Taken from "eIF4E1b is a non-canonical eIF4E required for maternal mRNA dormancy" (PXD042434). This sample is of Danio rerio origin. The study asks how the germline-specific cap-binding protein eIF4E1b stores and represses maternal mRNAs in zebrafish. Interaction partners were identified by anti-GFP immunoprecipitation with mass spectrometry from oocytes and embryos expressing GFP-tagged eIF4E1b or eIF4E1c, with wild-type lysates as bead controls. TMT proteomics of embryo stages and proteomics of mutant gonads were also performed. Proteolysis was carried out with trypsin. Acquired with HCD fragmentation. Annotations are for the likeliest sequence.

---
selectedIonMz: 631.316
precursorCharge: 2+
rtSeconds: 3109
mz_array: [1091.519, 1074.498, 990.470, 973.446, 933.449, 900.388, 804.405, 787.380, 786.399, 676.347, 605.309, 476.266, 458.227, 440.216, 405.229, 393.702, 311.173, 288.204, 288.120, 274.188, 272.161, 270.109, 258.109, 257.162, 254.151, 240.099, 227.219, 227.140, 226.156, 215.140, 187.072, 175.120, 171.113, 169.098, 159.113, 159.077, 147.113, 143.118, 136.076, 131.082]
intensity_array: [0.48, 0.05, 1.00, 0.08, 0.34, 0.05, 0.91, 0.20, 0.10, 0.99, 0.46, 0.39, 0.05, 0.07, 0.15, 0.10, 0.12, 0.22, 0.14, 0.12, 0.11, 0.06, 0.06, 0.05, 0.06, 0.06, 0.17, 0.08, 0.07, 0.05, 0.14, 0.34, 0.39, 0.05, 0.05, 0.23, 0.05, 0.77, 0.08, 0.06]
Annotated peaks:
131.082 → TG-28 internal
143.118 → a2
159.077 → TG internal
171.113 → b2
175.120 → y1
187.072 → GE internal
215.140 → LT internal
240.099 → EQ-18 internal
254.151 → b3-18
257.162 → y2-17
258.109 → EQ internal
270.109 → TGE-18 internal
272.161 → b3
274.188 → y2
288.120 → TGE internal
311.173 → b4-18
393.702 → y7-18^2
405.229 → y3
440.216 → b5-18
458.227 → b5
476.266 → y4
605.309 → y5
676.347 → y6
786.399 → y7-18
787.380 → y7-17
804.405 → y7
933.449 → y8
973.446 → y9-17
990.470 → y9
1074.498 → y10-17
1091.519 → y10
ID: GLTGEQAEAMVR
Match probability: 99%
Backbone bonds with an ion: 10 of 11
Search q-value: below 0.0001
Taxon: Danio rerio
Measured neutral mass: 1260.617 Da
Residues the ladder does not order: G1-L2